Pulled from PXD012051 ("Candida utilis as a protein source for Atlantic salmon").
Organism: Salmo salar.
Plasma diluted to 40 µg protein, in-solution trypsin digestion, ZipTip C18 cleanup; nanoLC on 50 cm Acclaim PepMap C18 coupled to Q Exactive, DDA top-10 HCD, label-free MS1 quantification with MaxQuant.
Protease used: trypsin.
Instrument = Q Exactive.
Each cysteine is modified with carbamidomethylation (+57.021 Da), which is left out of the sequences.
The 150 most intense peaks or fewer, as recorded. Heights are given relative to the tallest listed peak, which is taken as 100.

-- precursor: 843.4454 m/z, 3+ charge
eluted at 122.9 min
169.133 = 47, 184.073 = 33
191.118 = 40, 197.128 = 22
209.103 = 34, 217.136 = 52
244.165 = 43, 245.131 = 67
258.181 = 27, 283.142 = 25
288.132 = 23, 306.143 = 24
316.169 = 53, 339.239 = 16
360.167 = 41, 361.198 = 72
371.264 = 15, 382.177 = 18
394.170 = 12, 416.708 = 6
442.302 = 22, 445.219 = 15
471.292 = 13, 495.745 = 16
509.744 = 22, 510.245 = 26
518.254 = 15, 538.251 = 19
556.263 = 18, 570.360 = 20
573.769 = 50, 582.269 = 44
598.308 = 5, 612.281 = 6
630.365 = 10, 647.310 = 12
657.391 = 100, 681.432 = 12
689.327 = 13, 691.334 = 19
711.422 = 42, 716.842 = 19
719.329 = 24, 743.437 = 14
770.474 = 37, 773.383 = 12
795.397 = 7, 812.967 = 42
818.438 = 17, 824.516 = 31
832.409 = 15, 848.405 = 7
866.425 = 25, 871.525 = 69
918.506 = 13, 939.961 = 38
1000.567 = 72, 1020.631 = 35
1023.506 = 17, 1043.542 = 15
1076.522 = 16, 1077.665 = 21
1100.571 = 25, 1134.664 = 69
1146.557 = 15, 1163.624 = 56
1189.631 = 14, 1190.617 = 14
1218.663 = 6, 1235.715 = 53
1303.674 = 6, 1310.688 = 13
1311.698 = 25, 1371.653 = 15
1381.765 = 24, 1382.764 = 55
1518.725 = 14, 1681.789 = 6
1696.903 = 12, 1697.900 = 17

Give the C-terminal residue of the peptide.
Arginine, i.e. R.

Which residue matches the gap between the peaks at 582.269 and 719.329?
The gap comes to 137.060. The residue that fits is histidine (H), residue mass 137.059.

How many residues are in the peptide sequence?
22 residues in total.

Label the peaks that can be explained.
b2 = 209.10; internal-FTG-H2O = 288.13; internal-FTG = 306.14; b6++ = 360.17; b7++ = 416.71; b8++ = 445.22; b9++ = 509.74; b9++ M+1 = 510.25; b10++ = 573.77; b5 = 582.27; b11++ = 647.31; b12-NH3++ = 689.33; a6 = 691.33; y5 = 711.42; b6 = 719.33; y6 = 824.52; b7 = 832.41; y8 = 1020.63; y9 = 1077.67; y10 = 1134.66; b10 = 1146.56; y11-NH3 = 1218.66; y11 = 1235.72; y12 = 1382.76; y15 = 1696.90; y15 M+1 = 1697.90

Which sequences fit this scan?
1) HAEMLHLGEQFTGGPVIYLLFR, confident

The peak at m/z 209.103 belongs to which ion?
m/z 209.103 represents b2, namely the first 2 residues (HA), charge 1+.

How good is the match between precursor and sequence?
m/z (calc) = 843.4421; error = +3.9 ppm.